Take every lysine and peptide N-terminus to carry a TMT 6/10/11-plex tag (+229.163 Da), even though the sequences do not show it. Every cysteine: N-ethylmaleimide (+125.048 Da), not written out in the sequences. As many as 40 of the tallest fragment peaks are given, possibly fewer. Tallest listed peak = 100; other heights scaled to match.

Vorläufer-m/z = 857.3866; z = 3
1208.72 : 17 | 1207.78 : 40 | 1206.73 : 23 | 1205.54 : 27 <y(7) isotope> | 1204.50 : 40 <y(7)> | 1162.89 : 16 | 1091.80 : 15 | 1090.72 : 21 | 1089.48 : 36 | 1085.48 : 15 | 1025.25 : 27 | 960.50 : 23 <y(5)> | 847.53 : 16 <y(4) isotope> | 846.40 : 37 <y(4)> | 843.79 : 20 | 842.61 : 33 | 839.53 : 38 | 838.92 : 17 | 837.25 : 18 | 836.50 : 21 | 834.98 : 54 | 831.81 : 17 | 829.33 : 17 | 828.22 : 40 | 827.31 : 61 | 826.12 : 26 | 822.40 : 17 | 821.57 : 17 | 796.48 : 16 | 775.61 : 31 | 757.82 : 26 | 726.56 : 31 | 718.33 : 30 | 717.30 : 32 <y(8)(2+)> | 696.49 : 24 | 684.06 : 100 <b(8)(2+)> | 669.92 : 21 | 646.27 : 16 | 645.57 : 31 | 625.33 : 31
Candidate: EMCHPGECPFNCNQK (prob. 90%)
Modifications: only the fixed ones
Chemical formula: C104[13C]8H166N26[15N]2O33S4
Mass error: +4.5 ppm
Cleavages seen: 4 of 14
Residues the ladder does not order: E1-E7, P9-F10, C12-K15

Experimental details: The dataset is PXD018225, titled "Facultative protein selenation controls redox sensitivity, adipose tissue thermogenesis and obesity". Sample origin: Mus musculus. The enzyme used for digestion was trypsin. For these measurements the instrument was LTQ Orbitrap Velos and fragmentation was done by CID. MS2 resolution: low (0.5 m/z tolerance).